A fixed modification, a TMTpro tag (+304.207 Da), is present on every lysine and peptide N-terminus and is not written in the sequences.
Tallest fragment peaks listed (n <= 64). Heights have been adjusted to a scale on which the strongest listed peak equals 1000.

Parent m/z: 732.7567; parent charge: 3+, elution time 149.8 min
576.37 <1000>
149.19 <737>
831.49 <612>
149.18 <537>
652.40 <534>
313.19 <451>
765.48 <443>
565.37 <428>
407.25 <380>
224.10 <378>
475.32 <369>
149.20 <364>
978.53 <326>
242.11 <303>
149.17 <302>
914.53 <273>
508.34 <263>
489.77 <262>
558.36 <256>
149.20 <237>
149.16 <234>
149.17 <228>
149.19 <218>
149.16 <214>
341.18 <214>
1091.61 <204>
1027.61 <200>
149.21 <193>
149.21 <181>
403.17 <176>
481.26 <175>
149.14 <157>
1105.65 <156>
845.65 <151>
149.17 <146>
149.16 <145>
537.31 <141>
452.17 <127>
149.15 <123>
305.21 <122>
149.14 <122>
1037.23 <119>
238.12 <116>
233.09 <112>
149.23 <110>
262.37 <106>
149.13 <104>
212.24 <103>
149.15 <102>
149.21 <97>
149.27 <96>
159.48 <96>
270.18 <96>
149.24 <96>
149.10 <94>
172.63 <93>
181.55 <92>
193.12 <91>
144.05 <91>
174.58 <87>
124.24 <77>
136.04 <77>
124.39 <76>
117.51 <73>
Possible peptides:
1. GLTPTGM[Oxidation]LPSGVLSGGK (prob. 99%)
PTMs: oxidation on M7
Chemical formula: C84[13C]14H168N20[15N]4O29S
Calculated mass: 2195.2481 Da
Mass error: +0.1 ppm
Share of listed intensity explained: 44%
Cleavages seen: 9 of 16
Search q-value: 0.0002
Source protein: Protein phosphatase 3 catalytic subunit alpha (Ppp3ca, P63328)
Protein's organism: Mus musculus
Order taken from the database: G1-L2, P4-G6, P9-V12, G16-K17
Assignments: 224.10 (int PSG-H2O); 242.11 (int PSG); 270.18 (int GVL); 305.21 (cleaved tag); 341.18 (int PSGV); 403.17 (int PTGM[Oxidation]); 475.32 (b2); 508.34 (y2); 558.36 (b3-H2O); 565.37 (y3); 576.37 (b3); 652.40 (y4); 765.48 (y5); 831.49 (b6); 914.53 (b7-CH4SO); 978.53 (b7); 1027.61 (b8-CH4SO); 1091.61 (b8); 1105.65 (y9)

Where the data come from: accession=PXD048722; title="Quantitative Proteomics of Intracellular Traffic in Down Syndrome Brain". The specimen is from Mus musculus. Experimental condition: strain: Ts65Dn x B6C3F1 offspring; material: cerebral cortex synaptic fraction; extract: Triton-insoluble synaptic fraction. Enzyme: trypsin. The data come from Orbitrap Fusion.